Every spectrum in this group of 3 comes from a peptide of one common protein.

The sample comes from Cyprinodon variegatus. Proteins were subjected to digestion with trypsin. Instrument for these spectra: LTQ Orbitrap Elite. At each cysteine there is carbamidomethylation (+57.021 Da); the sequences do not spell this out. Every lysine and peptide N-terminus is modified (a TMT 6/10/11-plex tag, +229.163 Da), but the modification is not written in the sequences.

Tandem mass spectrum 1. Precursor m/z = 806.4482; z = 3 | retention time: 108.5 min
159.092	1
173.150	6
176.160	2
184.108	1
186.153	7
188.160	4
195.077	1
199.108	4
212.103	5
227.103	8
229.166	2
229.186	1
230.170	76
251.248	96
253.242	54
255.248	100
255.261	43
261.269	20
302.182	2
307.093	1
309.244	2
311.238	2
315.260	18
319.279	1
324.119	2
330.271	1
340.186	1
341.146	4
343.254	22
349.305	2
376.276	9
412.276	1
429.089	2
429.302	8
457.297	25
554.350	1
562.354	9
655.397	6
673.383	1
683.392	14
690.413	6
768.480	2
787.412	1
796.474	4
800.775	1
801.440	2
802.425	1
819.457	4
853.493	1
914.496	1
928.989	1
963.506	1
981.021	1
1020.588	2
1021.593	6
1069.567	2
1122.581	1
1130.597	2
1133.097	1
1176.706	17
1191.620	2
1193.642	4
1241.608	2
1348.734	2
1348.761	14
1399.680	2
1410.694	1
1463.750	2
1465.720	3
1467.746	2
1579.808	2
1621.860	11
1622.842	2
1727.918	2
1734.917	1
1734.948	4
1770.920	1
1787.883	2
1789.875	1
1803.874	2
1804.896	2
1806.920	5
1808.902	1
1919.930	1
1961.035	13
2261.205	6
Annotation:
m/z 376.276: y1 +K
m/z 562.354: y2 +W
m/z 690.413: y3 +Q
m/z 819.457: y4 +E
m/z 1176.706: y5 +K
m/z 1348.761: y7 +GD
m/z 1621.860: y10 +GTD
m/z 1734.948: y11 +I
m/z 1961.035: y13 +PE
m/z 981.021: y13++
m/z 343.254: b1 +L
m/z 457.297: b2 +N
m/z 554.350: b3 +P
m/z 683.392: b4 +E
m/z 796.474: b5 +I
m/z 853.493: b6 +G
m/z 1069.567: b8 +TD
m/z 1727.918: b12
m/z 673.383: y3-NH3
m/z 801.440: y4-H2O
m/z 802.425: y4-NH3
m/z 315.260: a1
m/z 429.302: a2
m/z 655.397: a4
m/z 768.480: a5
m/z 800.775: precursor-NH3+++
m/z 340.186: int. PEI
m/z 341.146: int. NPE
m/z 159.092: imm W
m/z 230.170: whole tag
Proposed peptide: LNPEIGTDGDKEQWK
Match confidence: 99%
Alternatives: none

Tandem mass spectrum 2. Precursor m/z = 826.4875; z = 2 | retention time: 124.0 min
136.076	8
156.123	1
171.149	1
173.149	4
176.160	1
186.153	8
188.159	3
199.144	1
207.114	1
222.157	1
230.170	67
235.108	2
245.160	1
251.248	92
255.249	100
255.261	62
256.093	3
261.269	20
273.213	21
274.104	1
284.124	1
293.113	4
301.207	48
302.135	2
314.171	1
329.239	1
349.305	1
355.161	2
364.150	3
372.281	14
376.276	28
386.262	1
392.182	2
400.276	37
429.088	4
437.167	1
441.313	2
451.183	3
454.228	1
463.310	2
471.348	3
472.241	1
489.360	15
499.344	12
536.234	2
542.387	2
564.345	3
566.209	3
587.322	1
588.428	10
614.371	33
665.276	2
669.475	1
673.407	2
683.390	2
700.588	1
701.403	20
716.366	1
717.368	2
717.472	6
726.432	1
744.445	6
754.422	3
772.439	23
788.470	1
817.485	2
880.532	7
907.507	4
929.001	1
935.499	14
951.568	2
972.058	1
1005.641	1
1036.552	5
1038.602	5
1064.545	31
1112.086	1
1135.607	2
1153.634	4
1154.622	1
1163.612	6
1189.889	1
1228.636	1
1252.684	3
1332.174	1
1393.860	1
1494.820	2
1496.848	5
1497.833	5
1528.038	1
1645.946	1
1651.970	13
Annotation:
m/z 376.276: y1 +K
m/z 489.360: y2 +I
m/z 588.428: y3 +V
m/z 717.472: y4 +E
m/z 880.532: y5 +Y
m/z 951.568: y6 +A
m/z 1038.602: y7 +S
m/z 1153.634: y8 +D
m/z 301.207: b1 +A
m/z 400.276: b2 +V
m/z 499.344: b3 +V
m/z 614.371: b4 +D
m/z 701.403: b5 +S
m/z 772.439: b6 +A
m/z 935.499: b7 +Y
m/z 1064.545: b8 +E
m/z 1163.612: b9 +V
m/z 683.390: b5-H2O
m/z 754.422: b6-H2O
m/z 273.213: a1
m/z 372.281: a2
m/z 471.348: a3
m/z 673.407: a5
m/z 744.445: a6
m/z 907.507: a7
m/z 1036.552: a8
m/z 817.485: precursor-H2O++
m/z 1651.970: precursor
m/z 171.149: int. VV-CO
m/z 199.144: int. VV
m/z 207.114: int. AY-CO
m/z 235.108: int. AY
m/z 256.093: int. DSA-H2O
m/z 274.104: int. DSA
m/z 284.124: int. VDS-H2O
m/z 293.113: int. YE
m/z 302.135: int. VDS
m/z 314.171: int. VVD
m/z 364.150: int. AYE
m/z 392.182: int. YEV
m/z 437.167: int. DSAY
m/z 451.183: int. SAYE
m/z 136.076: imm Y
m/z 230.170: whole tag
Proposed peptide: AVVDSAYEVIK
Match confidence: 99%
Alternatives: none

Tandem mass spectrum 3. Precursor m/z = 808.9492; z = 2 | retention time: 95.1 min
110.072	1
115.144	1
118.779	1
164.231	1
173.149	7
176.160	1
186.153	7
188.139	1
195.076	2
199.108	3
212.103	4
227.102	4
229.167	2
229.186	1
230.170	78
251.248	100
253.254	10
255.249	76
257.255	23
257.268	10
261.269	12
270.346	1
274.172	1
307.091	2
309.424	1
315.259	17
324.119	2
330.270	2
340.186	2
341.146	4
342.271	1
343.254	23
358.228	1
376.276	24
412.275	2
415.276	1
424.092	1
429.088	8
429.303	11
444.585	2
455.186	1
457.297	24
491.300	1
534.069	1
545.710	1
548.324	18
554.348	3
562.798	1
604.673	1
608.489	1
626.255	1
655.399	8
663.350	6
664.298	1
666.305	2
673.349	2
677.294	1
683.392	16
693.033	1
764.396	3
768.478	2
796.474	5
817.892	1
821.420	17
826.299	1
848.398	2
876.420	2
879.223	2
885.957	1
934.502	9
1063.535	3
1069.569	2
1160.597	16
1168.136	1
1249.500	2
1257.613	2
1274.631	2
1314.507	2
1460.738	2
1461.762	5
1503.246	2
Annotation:
m/z 376.276: y1 +K
m/z 491.300: y2 +D
m/z 548.324: y3 +G
m/z 663.350: y4 +D
m/z 764.396: y5 +T
m/z 821.420: y6 +G
m/z 934.502: y7 +I
m/z 1063.535: y8 +E
m/z 1160.597: y9 +P
m/z 1274.631: y10 +N
m/z 343.254: b1 +L
m/z 457.297: b2 +N
m/z 554.348: b3 +P
m/z 683.392: b4 +E
m/z 796.474: b5 +I
m/z 1069.569: b8 +GTD
m/z 1257.613: y10-NH3
m/z 315.259: a1
m/z 429.303: a2
m/z 655.399: a4
m/z 768.478: a5
m/z 340.186: int. PEI
m/z 341.146: int. NPE
m/z 230.170: whole tag
Proposed peptide: LNPEIGTDGDK
Match confidence: 99%
Alternatives: none

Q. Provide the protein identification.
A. L-lactate dehydrogenase (A0A3Q2GQM8).

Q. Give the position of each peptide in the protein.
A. LNPEIGTDGDK (215-225), LNPEIGTDGDKEQWK (215-229), AVVDSAYEVIK (234-244).

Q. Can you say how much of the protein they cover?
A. 8% of the sequence (26 out of 334 residues).